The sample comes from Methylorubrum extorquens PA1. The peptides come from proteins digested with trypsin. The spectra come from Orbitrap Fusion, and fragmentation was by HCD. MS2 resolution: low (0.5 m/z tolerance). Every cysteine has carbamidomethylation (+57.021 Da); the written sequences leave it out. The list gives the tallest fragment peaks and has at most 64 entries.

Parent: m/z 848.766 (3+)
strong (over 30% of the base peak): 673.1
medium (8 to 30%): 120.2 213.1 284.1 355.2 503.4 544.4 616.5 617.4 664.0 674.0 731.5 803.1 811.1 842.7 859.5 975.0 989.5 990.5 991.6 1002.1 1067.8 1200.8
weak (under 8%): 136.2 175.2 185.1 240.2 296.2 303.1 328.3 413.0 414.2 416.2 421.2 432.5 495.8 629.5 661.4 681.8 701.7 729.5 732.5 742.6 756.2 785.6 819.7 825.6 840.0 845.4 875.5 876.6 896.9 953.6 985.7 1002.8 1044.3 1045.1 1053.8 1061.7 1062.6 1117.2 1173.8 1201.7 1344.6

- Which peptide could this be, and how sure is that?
  DRLFETLDPLPGEAMQDLSLGAR (confidence 99%)

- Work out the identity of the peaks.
  175.2 (y1), 303.1 (y3), 416.2 (y4), 503.4 (y5), 616.5 (y6), 731.5 (y7), 859.5 (y8), 1061.7 (y10), 1344.6 (y13), 673.1 (y13^2), 729.5 (y14^2), 661.4 (b5), 875.5 (b7), 544.4 (b9^2), 1200.8 (b10), 742.6 (b13^2), 664.0 (y13-H2O^2), 990.5 (y9 or b8), 120.2 (immonium F), 732.5 (y7+i), 1201.7 (b10+i)

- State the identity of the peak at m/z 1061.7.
  m/z 1061.7 is due to y10, that is, the last 10 residues (AMQDLSLGAR), charge 1+.